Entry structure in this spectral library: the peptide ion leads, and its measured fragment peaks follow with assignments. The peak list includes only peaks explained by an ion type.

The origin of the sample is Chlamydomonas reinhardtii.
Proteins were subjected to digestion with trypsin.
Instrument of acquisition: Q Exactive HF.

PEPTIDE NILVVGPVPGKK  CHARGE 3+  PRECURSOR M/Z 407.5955
pk 781.491 4090 y8
pk 682.429 5786 y7
pk 625.400 904 y6
pk 579.355 812 b6-NH3
pk 429.283 9999 y4
pk 341.219 1506 b3
pk 332.229 729 y3
pk 283.178 1330 internal-PGK
pk 275.210 302 y2
pk 228.137 828 b2
pk 200.140 2175 a2
pk 147.113 469 y1
pk 130.087 303 y1-NH3
pk 129.103 896 y1-H2O
Match probability: 0.99

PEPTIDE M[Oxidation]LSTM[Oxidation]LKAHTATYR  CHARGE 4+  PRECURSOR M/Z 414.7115
pk 947.493 1439 y8
pk 819.406 4947 y7
pk 801.405 856 y7-H2O
pk 748.372 2782 y6
pk 730.363 3410 y6-H2O
pk 698.357 738 y12(2+)
pk 611.316 9999 y5
pk 595.309 843 y10-H2O(2+)
pk 593.305 606 y5-H2O
pk 530.796 2444 y9(2+)
pk 521.794 1005 y9-H2O(2+)
pk 510.268 9438 y4
pk 492.253 1352 y4-H2O
pk 474.255 2526 y8(2+)
pk 465.247 2299 y8-H2O(2+)
pk 439.231 8627 y3
pk 401.204 1651 y7-H2O(2+)
pk 385.209 1260 b4-CH4SO
pk 374.690 1260 y6(2+)
pk 365.686 1353 y6-H2O(2+)
pk 338.181 1980 y2
pk 284.161 716 b3-CH4SO
pk 233.132 1604 a2
pk 175.119 2553 y1
pk 136.076 1437 imm(Y)
pk 110.072 802 imm(H)
Match probability: 0.99